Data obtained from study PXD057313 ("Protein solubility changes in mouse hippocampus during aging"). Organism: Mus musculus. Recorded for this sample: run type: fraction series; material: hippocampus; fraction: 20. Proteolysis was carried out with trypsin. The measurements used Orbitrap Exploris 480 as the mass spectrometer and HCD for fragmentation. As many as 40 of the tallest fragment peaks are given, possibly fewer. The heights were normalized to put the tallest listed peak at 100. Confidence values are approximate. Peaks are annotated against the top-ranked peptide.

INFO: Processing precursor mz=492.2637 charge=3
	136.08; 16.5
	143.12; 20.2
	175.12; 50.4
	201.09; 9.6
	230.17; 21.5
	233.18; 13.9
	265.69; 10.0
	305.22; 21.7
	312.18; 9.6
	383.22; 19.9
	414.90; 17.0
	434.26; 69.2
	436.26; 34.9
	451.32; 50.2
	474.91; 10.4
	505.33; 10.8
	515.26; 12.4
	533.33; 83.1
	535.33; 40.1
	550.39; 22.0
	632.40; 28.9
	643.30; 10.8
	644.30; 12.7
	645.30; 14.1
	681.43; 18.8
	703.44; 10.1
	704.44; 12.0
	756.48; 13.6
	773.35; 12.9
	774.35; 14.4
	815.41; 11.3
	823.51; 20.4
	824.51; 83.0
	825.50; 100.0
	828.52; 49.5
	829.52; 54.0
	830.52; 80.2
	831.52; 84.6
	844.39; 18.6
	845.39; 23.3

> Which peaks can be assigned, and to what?
533.33 b2; 434.26 b1; 175.12 y1; 632.40 b3; 305.22 cleaved tag; 383.22 y3; 643.30 y5; 505.33 a2; 703.44 b4; 312.18 y2

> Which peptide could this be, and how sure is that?
  [TMTpro]-EVVAEEMAHR 99%

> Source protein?
Formin-binding protein 1-like (Fnbp1l, Q8K012), residues 87 to 96.

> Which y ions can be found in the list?
y1, y2, y3 and y5.

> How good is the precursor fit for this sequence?
By calculation the m/z is 492.2596, which means an error of +8.3 ppm.

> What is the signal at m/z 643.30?
The peak at m/z 643.30 is assigned to y5, which represents the last 5 residues (EMAHR), charge 1+.